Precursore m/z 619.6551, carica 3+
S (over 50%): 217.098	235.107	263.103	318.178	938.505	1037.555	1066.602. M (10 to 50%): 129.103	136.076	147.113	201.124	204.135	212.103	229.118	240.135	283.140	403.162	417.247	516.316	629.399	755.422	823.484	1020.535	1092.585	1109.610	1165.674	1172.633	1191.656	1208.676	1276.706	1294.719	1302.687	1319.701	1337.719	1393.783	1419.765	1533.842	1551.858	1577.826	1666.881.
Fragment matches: nothing assigned
First choice: not identified

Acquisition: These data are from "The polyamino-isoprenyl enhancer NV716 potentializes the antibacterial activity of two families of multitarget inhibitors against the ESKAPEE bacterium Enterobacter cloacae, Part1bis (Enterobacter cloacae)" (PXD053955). Species of origin: Enterobacter cloacae. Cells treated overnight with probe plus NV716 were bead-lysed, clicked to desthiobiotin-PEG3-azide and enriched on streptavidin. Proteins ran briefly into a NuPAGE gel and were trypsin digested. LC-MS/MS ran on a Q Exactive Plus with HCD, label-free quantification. Enzyme used for proteolysis: trypsin. The mass spectrometer used for acquisition was Q Exactive Plus. The peak lists were processed by MaxQuant, which moves fragments of known charge to their 1+ m/z.